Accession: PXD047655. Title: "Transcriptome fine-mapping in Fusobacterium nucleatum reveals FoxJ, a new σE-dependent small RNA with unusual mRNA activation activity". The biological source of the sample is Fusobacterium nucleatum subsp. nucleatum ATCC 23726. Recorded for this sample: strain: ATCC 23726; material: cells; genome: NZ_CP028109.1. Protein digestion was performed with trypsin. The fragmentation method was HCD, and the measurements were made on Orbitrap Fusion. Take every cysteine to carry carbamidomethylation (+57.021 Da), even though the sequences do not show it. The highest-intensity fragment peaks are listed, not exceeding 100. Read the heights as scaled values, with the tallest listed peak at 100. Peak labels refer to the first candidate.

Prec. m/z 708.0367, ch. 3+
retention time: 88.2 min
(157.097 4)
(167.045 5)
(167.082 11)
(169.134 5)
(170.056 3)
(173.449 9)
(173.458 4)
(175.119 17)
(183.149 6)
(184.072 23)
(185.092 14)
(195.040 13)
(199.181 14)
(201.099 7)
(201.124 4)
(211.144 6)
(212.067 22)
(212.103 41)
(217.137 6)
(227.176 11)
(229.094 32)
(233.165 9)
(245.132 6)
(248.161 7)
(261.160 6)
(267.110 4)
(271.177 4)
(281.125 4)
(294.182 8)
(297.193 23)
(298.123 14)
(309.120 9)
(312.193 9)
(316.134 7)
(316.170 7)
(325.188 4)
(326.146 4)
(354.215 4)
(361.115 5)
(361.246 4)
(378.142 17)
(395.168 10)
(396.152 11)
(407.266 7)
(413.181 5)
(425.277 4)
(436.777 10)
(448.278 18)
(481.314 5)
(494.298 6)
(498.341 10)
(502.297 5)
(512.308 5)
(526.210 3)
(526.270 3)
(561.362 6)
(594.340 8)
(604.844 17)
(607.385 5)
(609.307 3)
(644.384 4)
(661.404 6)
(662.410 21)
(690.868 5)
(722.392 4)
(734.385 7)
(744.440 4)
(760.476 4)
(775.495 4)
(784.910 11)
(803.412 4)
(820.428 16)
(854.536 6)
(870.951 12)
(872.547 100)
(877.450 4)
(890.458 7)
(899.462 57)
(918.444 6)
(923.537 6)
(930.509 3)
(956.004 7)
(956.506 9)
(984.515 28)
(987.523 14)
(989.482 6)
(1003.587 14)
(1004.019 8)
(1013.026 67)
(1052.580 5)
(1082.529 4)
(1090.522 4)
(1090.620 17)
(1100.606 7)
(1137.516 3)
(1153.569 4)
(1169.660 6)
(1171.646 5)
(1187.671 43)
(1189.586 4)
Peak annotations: y_1 175.12, y_4 498.34, y_5 661.40, y_6 760.48, y_7 923.54, y_8 1052.58, y_9^2 604.84, y_11^2 690.87, y_12^2 734.39, y_13^2 784.91, y_14^2 820.43, y_15^2 870.95, y_16^2 899.46, y_17^2 956.00, y_18^2 984.52, y_19^2 1013.03, b_3 212.10, b_4 325.19, y_2-NH3 271.18, y_4-NH3 481.31, y_5-NH3 644.38, y_16-H2O^2 890.46, y_19-H2O^2 1004.02, a_4 297.19, y_17^2 isotope 956.51
Call: PGGLGTATSGDREYVYPLLR
Confidence: 99%
Could also be: none close
Mods: none | Molecular formula: C94H148N26O30 | Calculated monoisotopic mass: 2121.0855 Da | Explained intensity: 35% | Backbone bonds with an ion: 16 of 19 | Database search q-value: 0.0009 | Protein: 2-dehydro-3-deoxyphosphooctonate aldolase (kdsA, Q8RE91) | Measured neutral mass: 2121.088 Da